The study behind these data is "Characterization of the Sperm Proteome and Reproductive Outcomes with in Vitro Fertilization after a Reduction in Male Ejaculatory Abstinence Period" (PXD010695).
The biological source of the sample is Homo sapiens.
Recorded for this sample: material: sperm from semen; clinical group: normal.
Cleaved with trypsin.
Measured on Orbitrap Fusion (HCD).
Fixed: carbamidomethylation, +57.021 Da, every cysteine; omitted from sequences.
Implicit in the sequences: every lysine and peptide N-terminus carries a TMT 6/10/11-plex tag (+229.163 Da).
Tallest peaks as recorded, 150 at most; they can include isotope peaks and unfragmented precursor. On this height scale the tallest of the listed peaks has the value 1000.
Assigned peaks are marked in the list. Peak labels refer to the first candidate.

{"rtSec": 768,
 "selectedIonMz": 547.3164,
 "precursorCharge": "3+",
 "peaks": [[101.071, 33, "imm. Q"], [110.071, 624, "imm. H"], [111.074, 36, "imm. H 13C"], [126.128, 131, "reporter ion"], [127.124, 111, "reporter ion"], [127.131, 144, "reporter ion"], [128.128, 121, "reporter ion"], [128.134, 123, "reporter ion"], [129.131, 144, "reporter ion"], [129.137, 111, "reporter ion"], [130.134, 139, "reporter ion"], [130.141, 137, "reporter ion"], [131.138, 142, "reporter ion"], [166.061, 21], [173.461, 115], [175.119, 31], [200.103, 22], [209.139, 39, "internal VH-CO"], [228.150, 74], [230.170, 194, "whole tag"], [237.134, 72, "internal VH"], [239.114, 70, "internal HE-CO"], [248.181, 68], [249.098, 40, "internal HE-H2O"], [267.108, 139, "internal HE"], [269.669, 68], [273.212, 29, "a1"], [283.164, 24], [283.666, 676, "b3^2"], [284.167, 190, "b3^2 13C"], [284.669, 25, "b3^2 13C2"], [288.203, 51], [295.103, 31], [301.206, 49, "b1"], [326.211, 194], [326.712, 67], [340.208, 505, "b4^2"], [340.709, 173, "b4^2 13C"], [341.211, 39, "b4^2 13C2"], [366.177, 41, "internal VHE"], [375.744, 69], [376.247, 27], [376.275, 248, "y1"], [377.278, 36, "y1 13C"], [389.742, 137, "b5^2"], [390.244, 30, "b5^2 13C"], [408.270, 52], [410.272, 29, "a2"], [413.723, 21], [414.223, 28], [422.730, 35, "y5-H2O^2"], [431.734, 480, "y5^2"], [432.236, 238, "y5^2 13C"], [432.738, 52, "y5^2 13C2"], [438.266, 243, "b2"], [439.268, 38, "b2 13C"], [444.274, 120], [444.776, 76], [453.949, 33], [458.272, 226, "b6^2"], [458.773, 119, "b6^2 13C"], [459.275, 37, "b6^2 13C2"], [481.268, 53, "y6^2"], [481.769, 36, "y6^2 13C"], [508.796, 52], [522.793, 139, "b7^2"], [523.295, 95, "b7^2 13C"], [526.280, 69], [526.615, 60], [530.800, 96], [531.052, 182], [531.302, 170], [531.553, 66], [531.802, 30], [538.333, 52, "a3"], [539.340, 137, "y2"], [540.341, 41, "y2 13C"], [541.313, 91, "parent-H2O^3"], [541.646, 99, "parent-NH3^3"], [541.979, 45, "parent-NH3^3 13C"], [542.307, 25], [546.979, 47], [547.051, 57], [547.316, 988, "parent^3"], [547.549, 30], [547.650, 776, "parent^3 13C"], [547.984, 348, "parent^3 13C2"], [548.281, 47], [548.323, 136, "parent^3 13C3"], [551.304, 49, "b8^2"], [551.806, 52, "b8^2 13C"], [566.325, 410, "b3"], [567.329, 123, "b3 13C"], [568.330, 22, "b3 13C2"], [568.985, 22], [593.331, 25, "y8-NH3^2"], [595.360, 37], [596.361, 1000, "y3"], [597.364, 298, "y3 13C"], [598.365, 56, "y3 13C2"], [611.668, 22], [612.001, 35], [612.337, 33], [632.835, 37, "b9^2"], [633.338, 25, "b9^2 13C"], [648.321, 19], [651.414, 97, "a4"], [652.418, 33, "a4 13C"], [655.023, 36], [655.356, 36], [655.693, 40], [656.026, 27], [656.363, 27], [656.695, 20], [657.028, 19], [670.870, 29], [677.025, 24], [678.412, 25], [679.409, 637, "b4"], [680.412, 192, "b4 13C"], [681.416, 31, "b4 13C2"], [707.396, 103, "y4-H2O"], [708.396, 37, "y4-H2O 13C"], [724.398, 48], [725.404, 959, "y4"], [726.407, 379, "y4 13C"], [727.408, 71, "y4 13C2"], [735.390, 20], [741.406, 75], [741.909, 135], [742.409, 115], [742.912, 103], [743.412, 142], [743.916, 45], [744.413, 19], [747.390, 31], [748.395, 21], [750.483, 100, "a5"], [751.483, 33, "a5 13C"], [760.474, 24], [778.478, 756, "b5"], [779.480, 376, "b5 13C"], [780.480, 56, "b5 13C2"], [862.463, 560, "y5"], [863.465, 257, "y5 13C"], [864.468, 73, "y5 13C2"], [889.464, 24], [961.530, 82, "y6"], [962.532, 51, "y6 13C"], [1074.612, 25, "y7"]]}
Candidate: AHQLVHEGYK
Posterior probability: 99%
Molecular formula: C69[13C]8H120N18[15N]2O19
Theoretical neutral mass: 1638.9248 Da
Precursor error: +1.6 ppm
Explained intensity: 83%
Cleavages seen: 9 of 9
Protein match: Serine/threonine-protein phosphatase 6 catalytic subunit (PPP6C, O00743)
Protein positions: 236-245
Organism: Homo sapiens